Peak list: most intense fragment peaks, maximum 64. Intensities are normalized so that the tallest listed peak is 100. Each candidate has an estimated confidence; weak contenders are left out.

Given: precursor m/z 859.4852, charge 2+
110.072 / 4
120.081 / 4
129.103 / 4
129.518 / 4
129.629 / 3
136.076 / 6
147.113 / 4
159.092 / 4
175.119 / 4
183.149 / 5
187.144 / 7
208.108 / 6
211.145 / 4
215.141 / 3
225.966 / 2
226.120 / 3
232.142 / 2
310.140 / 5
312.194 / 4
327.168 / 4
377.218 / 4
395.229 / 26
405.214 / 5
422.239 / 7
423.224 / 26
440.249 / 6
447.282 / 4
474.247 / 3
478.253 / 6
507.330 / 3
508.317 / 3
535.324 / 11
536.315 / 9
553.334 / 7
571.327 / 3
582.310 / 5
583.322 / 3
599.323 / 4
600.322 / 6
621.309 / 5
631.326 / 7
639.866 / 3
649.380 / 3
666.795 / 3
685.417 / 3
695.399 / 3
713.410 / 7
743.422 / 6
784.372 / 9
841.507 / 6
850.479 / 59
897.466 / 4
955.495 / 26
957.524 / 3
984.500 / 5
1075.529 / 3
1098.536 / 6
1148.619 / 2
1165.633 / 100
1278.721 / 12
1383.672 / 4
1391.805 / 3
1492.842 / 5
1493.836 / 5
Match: QPTIIPIPDNNVAIGR
Conf.: confident, 99%
Formula: C76H128N22O23
Theoretical neutral mass: 1716.9523 Da
Precursor mass error: +2.1 ppm
Explained intensity: 67%
Bond coverage: 8 of 15
Precursor neutral mass: 1716.956 Da
Order not fixed by the main ion series: Q1-P2, P6-I7, P8-D9, N10-I14
Fragment assignments:
110.072 / 4 (none)
120.081 / 4 (none)
129.103 / 4 (none)
129.518 / 4 (none)
129.629 / 3 (none)
136.076 / 6 (none)
147.113 / 4 (none)
159.092 / 4 (none)
175.119 / 4 (y1)
183.149 / 5 (internal IP-CO)
187.144 / 7 (internal TI-CO)
208.108 / 6 (b2-H2O)
211.145 / 4 (internal IP)
215.141 / 3 (internal TI)
225.966 / 2 (none)
226.120 / 3 (b2)
232.142 / 2 (y2)
310.140 / 5 (b3-NH3)
312.194 / 4 (internal PTI)
327.168 / 4 (b3)
377.218 / 4 (none)
395.229 / 26 (none)
405.214 / 5 (none)
422.239 / 7 (b4-H2O)
423.224 / 26 (b4-NH3)
440.249 / 6 (b4)
447.282 / 4 (none)
474.247 / 3 (none)
478.253 / 6 (y9++)
507.330 / 3 (none)
508.317 / 3 (none)
535.324 / 11 (b5-H2O)
536.315 / 9 (b5-NH3)
553.334 / 7 (b5)
571.327 / 3 (none)
582.310 / 5 (none)
583.322 / 3 (y11++)
599.323 / 4 (none)
600.322 / 6 (none)
621.309 / 5 (none)
631.326 / 7 (none)
639.866 / 3 (y12++)
649.380 / 3 (none)
666.795 / 3 (none)
685.417 / 3 (none)
695.399 / 3 (none)
713.410 / 7 (none)
743.422 / 6 (y7)
784.372 / 9 (none)
841.507 / 6 (none)
850.479 / 59 (precursor-H2O++)
897.466 / 4 (none)
955.495 / 26 (y9)
957.524 / 3 (b9-H2O)
984.500 / 5 (none)
1075.529 / 3 (none)
1098.536 / 6 (none)
1148.619 / 2 (y11-NH3)
1165.633 / 100 (y11)
1278.721 / 12 (y12)
1383.672 / 4 (none)
1391.805 / 3 (y13)
1492.842 / 5 (y14)
1493.836 / 5 (y14 iso1)

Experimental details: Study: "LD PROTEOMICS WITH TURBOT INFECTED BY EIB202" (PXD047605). Organism: Scophthalmus maximus. For digestion, trypsin was used. Which instrument and fragmentation? Q Exactive HF and HCD.